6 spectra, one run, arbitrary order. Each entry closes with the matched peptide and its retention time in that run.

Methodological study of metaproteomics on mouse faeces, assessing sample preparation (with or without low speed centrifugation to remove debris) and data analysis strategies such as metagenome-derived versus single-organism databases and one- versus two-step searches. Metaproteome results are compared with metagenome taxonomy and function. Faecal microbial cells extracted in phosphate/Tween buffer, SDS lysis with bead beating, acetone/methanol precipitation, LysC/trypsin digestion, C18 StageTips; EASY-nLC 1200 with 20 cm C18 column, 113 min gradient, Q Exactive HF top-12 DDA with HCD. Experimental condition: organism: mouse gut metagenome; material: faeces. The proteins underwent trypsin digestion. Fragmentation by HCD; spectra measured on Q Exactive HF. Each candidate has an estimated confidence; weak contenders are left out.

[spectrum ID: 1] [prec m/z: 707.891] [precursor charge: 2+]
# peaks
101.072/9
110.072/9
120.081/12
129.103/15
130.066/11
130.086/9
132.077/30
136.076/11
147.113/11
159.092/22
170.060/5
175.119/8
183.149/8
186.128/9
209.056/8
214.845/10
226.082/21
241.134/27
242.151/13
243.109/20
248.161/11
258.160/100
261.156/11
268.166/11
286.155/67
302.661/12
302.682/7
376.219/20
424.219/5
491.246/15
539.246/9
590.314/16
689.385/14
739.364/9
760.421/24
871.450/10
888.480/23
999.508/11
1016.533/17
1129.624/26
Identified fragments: 147.11 (y1 +K) | 248.16 (y2 +T) | 376.22 (y4 +GA) | 491.25 (y5 +D) | 590.31 (y6 +V) | 689.39 (y7 +V) | 760.42 (y8 +A) | 888.48 (y9 +Q) | 1016.53 (y10 +Q) | 1129.62 (y11 +I) | 286.16 (b2 +WV) | 129.10 (y1-H2O) | 130.09 (y1-NH3) | 871.45 (y9-NH3) | 999.51 (y10-NH3) | 258.16 (a2) | 242.15 (int(IQ)) | 101.07 (Imm-Q) | 159.09 (Imm-W)
Ranked matches:
- WVIQQAVVDGATK | 99%
Eluted at 63.3 min

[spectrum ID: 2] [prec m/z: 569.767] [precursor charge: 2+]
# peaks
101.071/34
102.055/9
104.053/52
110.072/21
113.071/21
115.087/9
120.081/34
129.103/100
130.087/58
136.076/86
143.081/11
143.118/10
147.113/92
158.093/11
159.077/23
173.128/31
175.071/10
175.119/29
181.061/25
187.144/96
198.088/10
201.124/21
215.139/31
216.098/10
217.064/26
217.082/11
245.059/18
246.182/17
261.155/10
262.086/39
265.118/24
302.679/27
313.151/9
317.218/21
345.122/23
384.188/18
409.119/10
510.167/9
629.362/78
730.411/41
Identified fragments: 147.11 (y1 +K) | 246.18 (y2 +V) | 317.22 (y3 +A) | 629.36 (y6 +PSQ) | 730.41 (y7 +T) | 262.09 (b2 +M[Oxidation]N) | 409.12 (b3 +M[Oxidation]) | 510.17 (b4 +T) | 129.10 (y1-H2O) | 130.09 (y1-NH3) | 198.09 (b2-CH4SO) | 245.06 (b2-NH3) | 345.12 (b3-CH4SO) | 313.15 (int(PSQ)) | 384.19 (int(PSQA)) | 101.07 (Imm-Q) | 104.05 (Imm-M)
Ranked matches:
- M[Oxidation]NM[Oxidation]TPSQAVK | 99%
Eluted at 20.3 min

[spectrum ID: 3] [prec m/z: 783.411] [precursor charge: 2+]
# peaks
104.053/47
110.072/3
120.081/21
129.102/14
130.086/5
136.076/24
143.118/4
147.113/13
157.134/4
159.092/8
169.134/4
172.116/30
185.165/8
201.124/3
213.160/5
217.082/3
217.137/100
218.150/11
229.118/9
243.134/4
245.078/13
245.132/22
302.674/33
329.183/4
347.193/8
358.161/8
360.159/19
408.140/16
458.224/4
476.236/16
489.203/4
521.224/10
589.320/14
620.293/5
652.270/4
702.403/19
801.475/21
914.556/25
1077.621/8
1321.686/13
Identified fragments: 147.11 (y1 +K) | 218.15 (y2 +A) | 347.19 (y3 +E) | 476.24 (y4 +E) | 589.32 (y5 +L) | 702.40 (y6 +L) | 801.48 (y7 +V) | 914.56 (y8 +L) | 1077.62 (y9 +Y) | 1321.69 (y11 +DE) | 245.13 (b2 +ML) | 360.16 (b3 +D) | 489.20 (b4 +E) | 652.27 (b5 +Y) | 129.10 (y1-H2O) | 130.09 (y1-NH3) | 201.12 (y2-NH3) | 329.18 (y3-H2O) | 458.22 (y4-H2O) | 217.14 (a2) | 185.17 (int(LV-CO)) | 213.16 (int(LV)) | 217.08 (int(DE-CO)) | 229.12 (int(LD)) | 243.13 (int(LE)) | 245.08 (int(DE)) | 358.16 (int(LDE)) | 408.14 (int(DEY)) | 521.22 (int(LDEY)) | 104.05 (Imm-M) | 136.08 (Imm-Y)
Ranked matches:
- MLDEYLVLLEEAK | 99%
Eluted at 117.8 min

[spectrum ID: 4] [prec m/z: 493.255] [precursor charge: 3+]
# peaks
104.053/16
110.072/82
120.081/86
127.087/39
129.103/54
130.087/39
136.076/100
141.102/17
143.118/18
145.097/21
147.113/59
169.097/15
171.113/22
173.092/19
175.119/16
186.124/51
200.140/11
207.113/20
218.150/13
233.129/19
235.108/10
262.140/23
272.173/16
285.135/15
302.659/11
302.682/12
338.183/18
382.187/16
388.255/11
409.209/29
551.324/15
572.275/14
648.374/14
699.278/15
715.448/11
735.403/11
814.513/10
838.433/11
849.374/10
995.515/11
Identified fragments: 147.11 (y1 +K) | 218.15 (y2 +A) | 388.26 (y4 +AV) | 551.32 (y5 +Y) | 648.37 (y6 +P) | 735.40 (y7 +S) | 995.52 (y9 +PY) | 129.10 (y1-H2O) | 130.09 (y1-NH3) | 200.14 (y2-H2O) | 572.28 (b10-H2O++) | 171.11 (a2) | 207.11 (int(YA-CO)) | 235.11 (int(YA)) | 285.14 (int(FH)) | 382.19 (int(PFH)) | 110.07 (Imm-H) | 120.08 (Imm-F) | 136.08 (Imm-Y)
Ranked matches:
- TPFHPYSPYAVAK | 99%
Eluted at 40.5 min

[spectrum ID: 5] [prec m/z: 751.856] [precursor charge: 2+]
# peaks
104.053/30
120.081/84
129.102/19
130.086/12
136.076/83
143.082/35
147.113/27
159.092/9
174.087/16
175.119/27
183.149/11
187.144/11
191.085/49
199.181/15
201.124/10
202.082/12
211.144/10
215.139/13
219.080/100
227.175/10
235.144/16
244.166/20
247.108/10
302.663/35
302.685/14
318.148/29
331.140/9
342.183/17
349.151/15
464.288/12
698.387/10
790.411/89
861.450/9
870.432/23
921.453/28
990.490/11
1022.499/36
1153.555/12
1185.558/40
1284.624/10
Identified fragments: 175.12 (y1 +R) | 790.41 (y6) | 921.45 (y7 +M) | 1022.50 (y8 +T) | 1185.56 (y9 +Y) | 1284.62 (y10 +V) | 219.08 (b2 +SM) | 318.15 (b3 +V) | 191.09 (a2) | 104.05 (Imm-M) | 120.08 (Imm-F) | 136.08 (Imm-Y)
Ranked matches:
- SMVYTMPEFLER | 99%
Eluted at 93.4 min

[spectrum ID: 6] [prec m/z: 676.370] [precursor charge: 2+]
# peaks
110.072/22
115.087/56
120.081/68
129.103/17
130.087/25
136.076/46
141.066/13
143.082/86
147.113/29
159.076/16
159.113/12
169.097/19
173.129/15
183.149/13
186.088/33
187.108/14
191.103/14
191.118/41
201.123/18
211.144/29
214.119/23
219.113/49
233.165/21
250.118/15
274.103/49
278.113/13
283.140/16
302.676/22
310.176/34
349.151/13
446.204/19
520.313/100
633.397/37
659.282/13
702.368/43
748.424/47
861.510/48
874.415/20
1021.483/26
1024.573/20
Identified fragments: 147.11 (y1 +K) | 310.18 (y2 +Y) | 520.31 (y4 +PL) | 633.40 (y5 +L) | 748.42 (y6 +D) | 861.51 (y7 +L) | 1024.57 (y8 +Y) | 143.08 (b2 +AA) | 214.12 (b3 +A) | 129.10 (y1-H2O) | 130.09 (y1-NH3) | 115.09 (a2) | 183.15 (int(LP-CO)) | 186.09 (int(AN)) | 211.14 (int(LP)) | 250.12 (int(NY-CO)) | 278.11 (int(NY)) | 349.15 (int(ANY)) | 136.08 (Imm-Y)
Ranked matches:
- AAANYLDLPLYK | 99%
Eluted at 84.3 min